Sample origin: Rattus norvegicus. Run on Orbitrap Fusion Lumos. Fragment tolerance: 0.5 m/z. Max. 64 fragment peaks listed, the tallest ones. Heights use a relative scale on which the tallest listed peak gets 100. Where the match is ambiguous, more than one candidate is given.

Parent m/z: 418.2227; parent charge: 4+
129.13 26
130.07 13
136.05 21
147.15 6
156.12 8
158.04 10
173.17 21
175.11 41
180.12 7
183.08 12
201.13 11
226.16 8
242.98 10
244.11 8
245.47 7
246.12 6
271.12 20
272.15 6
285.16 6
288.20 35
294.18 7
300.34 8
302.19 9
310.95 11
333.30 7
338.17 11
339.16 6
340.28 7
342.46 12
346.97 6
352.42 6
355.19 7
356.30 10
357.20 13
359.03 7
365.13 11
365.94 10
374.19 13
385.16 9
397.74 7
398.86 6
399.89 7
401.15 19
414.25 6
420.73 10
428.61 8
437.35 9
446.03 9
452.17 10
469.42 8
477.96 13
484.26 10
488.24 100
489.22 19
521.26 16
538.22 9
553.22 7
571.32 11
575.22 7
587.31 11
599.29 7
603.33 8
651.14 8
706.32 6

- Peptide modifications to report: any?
  Yes, the peptide bears oxidation on M5.

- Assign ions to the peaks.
  y1	175.11
y2	288.20
y3	401.15
y3++	201.13
y4	488.24
y5	587.31
b4	452.17
b5	599.29
b7++	420.73
b8++	477.96
y2-NH3	271.12
y4 isotope	489.22

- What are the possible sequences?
  GKEHM(+15.99)IQNEVSILR - 0.99

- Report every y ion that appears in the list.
  y1, y2, y3, y4 and y5.

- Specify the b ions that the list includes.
  b4, b5, b7 and b8.